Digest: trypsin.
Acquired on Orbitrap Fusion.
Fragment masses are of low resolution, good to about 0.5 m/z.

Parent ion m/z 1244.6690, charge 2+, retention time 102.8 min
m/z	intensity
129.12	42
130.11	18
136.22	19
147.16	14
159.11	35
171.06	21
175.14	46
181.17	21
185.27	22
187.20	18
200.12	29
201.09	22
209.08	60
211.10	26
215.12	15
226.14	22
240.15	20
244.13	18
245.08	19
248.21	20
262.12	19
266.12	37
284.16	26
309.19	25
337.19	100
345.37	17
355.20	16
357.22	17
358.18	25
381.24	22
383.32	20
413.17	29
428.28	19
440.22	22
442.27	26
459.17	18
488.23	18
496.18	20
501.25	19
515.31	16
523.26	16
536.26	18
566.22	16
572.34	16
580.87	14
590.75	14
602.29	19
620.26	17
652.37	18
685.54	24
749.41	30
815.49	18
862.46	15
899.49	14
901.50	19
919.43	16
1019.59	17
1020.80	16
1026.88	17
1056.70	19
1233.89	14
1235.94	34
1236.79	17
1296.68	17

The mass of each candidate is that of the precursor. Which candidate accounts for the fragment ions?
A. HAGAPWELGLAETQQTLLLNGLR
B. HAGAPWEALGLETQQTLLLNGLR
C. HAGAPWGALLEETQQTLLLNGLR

Selected: A, HAGAPWELGLAETQQTLLLNGLR. Matching the b and y ions to the spectrum gives 13 for A, 11 for B and 10 for C.

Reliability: confident
Explained peaks: 159.11 -> immonium W, 175.14 -> y1+, 181.17 -> a2+, 209.08 -> b2+, 248.21 -> b3-H2O+, 266.12 -> b3+, 309.19 -> a4+, 337.19 -> b4+, 345.37 -> y3+, 442.27 -> y4-NH3+, 459.17 -> y4+, 572.34 -> y5+, 602.29 -> b6-H2O+, 620.26 -> b6+, 685.54 -> y6+, 749.41 -> b7+, 862.46 -> b8+, 899.49 -> y8+, 901.50 -> b9-H2O+, 919.43 -> b9+, 1235.94 -> prec-H2O++